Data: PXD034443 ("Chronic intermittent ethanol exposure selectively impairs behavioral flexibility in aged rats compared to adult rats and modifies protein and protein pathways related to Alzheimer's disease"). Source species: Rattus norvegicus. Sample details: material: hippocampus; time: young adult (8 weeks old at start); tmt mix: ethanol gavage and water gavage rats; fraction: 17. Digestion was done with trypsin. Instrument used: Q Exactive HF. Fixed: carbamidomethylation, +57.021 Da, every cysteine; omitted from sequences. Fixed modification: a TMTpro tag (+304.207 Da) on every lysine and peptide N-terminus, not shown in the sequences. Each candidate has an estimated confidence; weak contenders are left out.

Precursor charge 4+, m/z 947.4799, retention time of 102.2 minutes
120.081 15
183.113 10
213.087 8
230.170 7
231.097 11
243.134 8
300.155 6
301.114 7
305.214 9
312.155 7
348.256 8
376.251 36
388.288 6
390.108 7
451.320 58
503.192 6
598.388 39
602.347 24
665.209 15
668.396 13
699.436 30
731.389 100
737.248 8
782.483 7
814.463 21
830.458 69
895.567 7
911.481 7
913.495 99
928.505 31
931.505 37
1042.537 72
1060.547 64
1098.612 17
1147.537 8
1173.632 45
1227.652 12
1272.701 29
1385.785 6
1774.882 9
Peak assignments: 451.320 -> y1, 598.388 -> y2, 699.436 -> y3, 814.463 -> y4, 928.505 -> y5, 1098.612 -> y7, 1227.652 -> y8, 376.251 -> b1, 602.347 -> b3, 731.389 -> b4, 830.458 -> b5, 931.505 -> b6, 1060.547 -> b7, 1173.632 -> b8, 1272.701 -> b9, 1385.785 -> b10, 1774.882 -> b13, 911.481 -> y5-NH3, 913.495 -> b6-H2O, 1042.537 -> b7-H2O, 348.256 -> a1, 213.087 -> int TE-H2O, 231.097 -> int TE, 243.134 -> int EL, 300.155 -> int GEI, 301.114 -> int NGE, 390.108 -> int DNC, 503.192 -> int LDNC, 120.081 -> immonium F, 305.214 -> whole tag
Candidates, best first:
  APEEVTELVLDNCLCVNGEIEGLNDTFK - high, 99%
PTMs: only the fixed ones
Monoisotopic mass: 3785.8989 Da
Precursor error: -2.2 ppm
Matched intensity: 91%
Bond coverage: 17 of 27
Protein match: Acidic leucine-rich nuclear phosphoprotein 32 family member E (Anp32e, Q5XIE0)
Location: 15-42
Organism: Rattus norvegicus
Stretches of unproven order: P2-E3, D11-C13, L14-I20, G22-L23